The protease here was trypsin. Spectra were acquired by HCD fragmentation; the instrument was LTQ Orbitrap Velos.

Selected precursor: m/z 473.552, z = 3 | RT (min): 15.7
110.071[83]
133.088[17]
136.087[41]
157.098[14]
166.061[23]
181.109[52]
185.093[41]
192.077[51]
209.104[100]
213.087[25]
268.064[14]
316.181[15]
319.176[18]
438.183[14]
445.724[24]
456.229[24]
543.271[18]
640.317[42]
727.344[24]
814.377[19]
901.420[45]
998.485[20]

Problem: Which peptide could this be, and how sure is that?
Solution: AHPDPSSSPSHGSR, probability 99%

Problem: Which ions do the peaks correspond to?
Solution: 319.176 is y3; 456.229 is y4; 543.271 is y5; 640.317 is y6; 727.344 is y7; 814.377 is y8; 901.420 is y9; 998.485 is y10; 209.104 is b2; 181.109 is a2; 157.098 is internal PS-CO; 185.093 is internal PS; 213.087 is internal PD; 110.071 is immonium H

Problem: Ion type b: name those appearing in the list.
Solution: b2.